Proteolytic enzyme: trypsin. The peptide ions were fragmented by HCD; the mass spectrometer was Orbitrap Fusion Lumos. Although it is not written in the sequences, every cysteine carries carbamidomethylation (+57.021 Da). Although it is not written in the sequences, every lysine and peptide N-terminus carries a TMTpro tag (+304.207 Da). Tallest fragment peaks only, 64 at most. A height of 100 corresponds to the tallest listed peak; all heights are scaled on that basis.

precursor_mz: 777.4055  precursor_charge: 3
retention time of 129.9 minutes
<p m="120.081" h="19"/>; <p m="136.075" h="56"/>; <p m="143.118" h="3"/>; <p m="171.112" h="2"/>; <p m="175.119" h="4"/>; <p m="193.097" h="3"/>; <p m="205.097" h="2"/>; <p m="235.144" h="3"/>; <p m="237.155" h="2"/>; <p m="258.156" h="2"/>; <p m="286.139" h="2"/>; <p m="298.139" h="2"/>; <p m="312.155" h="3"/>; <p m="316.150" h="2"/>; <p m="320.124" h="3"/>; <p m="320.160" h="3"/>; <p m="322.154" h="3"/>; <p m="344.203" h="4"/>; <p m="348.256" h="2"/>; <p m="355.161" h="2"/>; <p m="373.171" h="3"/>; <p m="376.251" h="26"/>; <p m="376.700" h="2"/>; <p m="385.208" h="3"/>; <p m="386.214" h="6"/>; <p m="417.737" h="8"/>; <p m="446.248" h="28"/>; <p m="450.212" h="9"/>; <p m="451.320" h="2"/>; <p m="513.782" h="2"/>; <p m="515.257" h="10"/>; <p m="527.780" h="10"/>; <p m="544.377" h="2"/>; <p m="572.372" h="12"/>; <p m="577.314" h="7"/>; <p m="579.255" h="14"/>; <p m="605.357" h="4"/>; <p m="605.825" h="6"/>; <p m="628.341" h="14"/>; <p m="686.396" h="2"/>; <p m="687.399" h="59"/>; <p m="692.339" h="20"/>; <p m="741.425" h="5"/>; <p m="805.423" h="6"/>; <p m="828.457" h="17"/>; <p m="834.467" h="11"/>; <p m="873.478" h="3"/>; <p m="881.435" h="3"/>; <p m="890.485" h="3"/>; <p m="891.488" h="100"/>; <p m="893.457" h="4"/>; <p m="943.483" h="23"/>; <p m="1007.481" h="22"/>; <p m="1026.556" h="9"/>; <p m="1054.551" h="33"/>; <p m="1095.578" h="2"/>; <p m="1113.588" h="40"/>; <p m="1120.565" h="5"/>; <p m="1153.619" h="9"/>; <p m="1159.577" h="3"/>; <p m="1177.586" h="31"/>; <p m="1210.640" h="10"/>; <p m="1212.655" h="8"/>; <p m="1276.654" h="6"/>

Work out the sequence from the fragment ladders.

Taking the precursor at m/z 777.4055 with its charge of 3+, we get a neutral mass of 2329.195 Da.

y fragments, read from the C-terminus, starting with one water and one proton (19.018):
y1 175.119: +156.101 = R
y2 322.154: +147.035 = M(+15.99)
y3 450.212: +128.058 = Q
y4 579.255: +129.043 = E
y5 692.339: +113.084 = L/I
y6 805.423: +113.084 = L/I
y8 1007.481: +202.058 = a mass that would fit A + M, or D + S
y9 1120.565: +113.084 = L/I
y10 1177.586: +57.021 = G
y11 1276.654: +99.068 = V
End of the y ladder to MH+: 1053.55 = a stretch that the mass alone does not identify

b-ion ladder, read starting at the N-terminus, from a single proton (1.007):
b1 376.251: +375.244 = A with the terminal +304.21
b3 572.372: +196.121 = a mass that would fit P + V
b4 687.399: +115.027 = D
b5 834.467: +147.068 = F
b6 891.488: +57.021 = G
b7 1054.551: +163.063 = Y
b8 1153.619: +99.068 = V
b9 1210.640: +57.021 = G

So far the sequence reads A<gap 196.121>DFGYVGL<gap 202.058>LLEQM[Oxidation]R, with masses in place of the unread parts. Read L as L or I.

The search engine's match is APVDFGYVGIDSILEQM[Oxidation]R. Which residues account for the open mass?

196.121: PV, 196.121 by calculation
202.058: DS, 202.059 by calculation
Total: 2329.195 Da calculated, 2329.195 Da from the precursor.

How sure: 99%
Annotated peaks:
  120.081 imm(F)
  136.075 imm(Y)
  143.118 internal GI-CO
  171.112 internal GI
  175.119 y1
  205.097 internal FG
  258.156 y2-CH4SO
  286.139 internal GID
  298.139 internal IDS-H2O
  312.155 internal PVD
  316.150 internal IDS
  320.124 internal DFG
  320.160 internal GYV
  322.154 y2
  348.256 a1
  373.171 internal GIDS
  376.251 b1
  385.208 internal VGID
  386.214 y3-CH4SO
  450.212 y3
  515.257 y4-CH4SO
  544.377 a3
  572.372 b3
  579.255 y4
  628.341 y5-CH4SO
  687.399 b4
  692.339 y5
  741.425 y6-CH4SO
  805.423 y6
  828.457 y7-CH4SO
  834.467 b5
  873.478 b6-H2O
  891.488 b6
  943.483 y8-CH4SO
  1007.481 y8
  1026.556 a7
  1054.551 b7
  1113.588 y10-CH4SO
  1120.565 y9
  1153.619 b8
  1159.577 y10-H2O
  1177.586 y10
  1210.640 b9
  1212.655 y11-CH4SO
  1276.654 y11